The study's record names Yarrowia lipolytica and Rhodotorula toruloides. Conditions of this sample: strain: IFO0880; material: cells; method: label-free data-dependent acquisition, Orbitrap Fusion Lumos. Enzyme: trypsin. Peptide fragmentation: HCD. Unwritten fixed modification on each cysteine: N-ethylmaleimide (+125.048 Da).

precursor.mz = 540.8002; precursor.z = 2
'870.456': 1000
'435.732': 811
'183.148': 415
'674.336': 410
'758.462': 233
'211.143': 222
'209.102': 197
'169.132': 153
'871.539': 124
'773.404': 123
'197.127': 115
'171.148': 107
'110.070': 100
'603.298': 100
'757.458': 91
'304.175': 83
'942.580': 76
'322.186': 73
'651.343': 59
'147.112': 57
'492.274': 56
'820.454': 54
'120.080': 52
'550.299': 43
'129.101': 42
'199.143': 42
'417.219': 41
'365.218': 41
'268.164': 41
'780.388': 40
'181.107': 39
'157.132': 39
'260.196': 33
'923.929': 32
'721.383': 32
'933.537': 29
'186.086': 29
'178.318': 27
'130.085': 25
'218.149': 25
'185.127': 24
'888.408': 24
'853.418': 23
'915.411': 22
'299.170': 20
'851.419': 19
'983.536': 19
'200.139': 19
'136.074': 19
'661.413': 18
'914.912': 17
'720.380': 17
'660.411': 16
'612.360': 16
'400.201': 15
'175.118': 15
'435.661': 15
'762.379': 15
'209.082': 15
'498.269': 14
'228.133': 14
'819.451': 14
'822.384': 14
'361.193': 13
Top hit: PLPVAWNQR (99%)
Formula: C50H77N15O12
Explained intensity: 61%
Backbone bonds with an ion: 7 of 8
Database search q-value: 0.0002
Residues whose order the peaks leave open: N7-Q8
Peaks accounted for: 870.456 is y7 | 435.732 is y7^2+ | 183.148 is a2 | 674.336 is y5 | 211.143 is b2 | 169.132 is internal PV-CO | 773.404 is y6 | 197.127 is internal PV | 603.298 is y4 | 492.274 is y8^2+ | 417.219 is y3 | 268.164 is internal PVA | 983.536 is y8 | 175.118 is y1